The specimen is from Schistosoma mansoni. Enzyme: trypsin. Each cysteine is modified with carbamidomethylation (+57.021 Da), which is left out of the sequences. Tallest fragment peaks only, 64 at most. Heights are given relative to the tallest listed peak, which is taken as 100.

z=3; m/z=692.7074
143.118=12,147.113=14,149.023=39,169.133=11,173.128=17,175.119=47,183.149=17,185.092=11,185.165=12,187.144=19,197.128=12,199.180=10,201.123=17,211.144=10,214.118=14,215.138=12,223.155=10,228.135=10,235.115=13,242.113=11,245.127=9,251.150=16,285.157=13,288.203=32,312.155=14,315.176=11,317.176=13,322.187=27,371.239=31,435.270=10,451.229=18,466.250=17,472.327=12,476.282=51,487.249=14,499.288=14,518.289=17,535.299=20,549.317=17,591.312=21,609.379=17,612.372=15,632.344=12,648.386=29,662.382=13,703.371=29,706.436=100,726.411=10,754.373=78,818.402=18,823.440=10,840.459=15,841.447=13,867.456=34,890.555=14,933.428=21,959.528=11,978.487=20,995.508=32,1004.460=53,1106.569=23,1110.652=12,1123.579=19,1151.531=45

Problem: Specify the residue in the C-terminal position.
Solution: Arginine, R.

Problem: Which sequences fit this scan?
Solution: KQELINNLQQIYDTISR
Certainty: 0.99
Other candidates: none in contention

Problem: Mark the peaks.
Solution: 175.119 = y1+ | 476.282 = y4+ | 591.312 = y5+ | 754.373 = y6+ | 867.456 = y7+ | 995.508 = y8+ | 1123.579 = y9+ | 499.288 = b4+ | 612.372 = b5+ | 726.411 = b6+ | 840.459 = b7+ | 245.127 = y2-NH3+ | 978.487 = y8-NH3+ | 185.092 = b3-NH3++
Probably co-isolated: NVAIHLPVDFVTADKFADDANTEIR [z=4] - 214.118 = b2+ | 285.157 = b3+ | 288.203 = y2+ | 518.289 = y4+ | 535.299 = b5+ | 648.386 = b6+ | 703.371 = y6+ | 818.402 = y7+ | 933.428 = y8+ | 959.528 = b9+ | 1004.460 = y9+ | 1151.531 = y10+